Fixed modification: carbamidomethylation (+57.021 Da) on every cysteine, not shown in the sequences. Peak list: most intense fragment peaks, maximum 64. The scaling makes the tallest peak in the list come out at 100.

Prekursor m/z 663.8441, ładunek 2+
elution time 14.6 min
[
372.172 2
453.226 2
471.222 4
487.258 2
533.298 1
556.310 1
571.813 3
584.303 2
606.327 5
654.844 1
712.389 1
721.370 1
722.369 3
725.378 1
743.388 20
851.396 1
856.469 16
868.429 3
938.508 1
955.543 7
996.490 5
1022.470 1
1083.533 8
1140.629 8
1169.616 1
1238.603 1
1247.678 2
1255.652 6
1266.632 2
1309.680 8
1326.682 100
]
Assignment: ADGQVIHFQSPK (very strong)
Modified residues: none
Formula: C59H91N17O18
Theoretical neutral mass: 1325.6728 Da
Precursor neutral mass: 1325.674 Da
Residues whose order the peaks leave open: G3-Q4, P11-K12
Labelled peaks:
[
372.172 2 "?"
453.226 2 "?"
471.222 4 "b5+"
487.258 2 "?"
533.298 1 "y9-H2O++"
556.310 1 "a6+"
571.813 3 "?"
584.303 2 "b6+"
606.327 5 "y5+"
654.844 1 "precursor-H2O++"
712.389 1 "?"
721.370 1 "b7+"
722.369 3 "?"
725.378 1 "y6-H2O+"
743.388 20 "y6+"
851.396 1 "b8-NH3+"
856.469 16 "y7+"
868.429 3 "b8+"
938.508 1 "y8-NH3+"
955.543 7 "y8+"
996.490 5 "b9+"
1022.470 1 "?"
1083.533 8 "b10+"
1140.629 8 "y10+"
1169.616 1 "?"
1238.603 1 "y11-NH3+"
1247.678 2 "?"
1255.652 6 "y11+"
1266.632 2 "?"
1309.680 8 "?"
1326.682 100 "precursor+"
]

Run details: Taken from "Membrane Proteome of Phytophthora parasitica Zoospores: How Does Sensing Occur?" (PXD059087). This sample is of Phytophthora nicotianae origin. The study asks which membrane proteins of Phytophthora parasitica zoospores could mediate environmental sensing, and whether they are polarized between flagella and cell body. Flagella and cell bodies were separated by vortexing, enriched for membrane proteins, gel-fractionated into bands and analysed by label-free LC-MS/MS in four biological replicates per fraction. Sample conditions: material: zoospore flagella membrane fraction; time: zoospore stage; medium: V8 liquid medium, then 2% water agar for 7 days, zoospores released in water; extract: membrane-enriched (Mem-PER), SDS-PAGE gel band in-gel tryptic digest. Digestion: trypsin. The mass spectrometer used for acquisition was timsTOF Pro.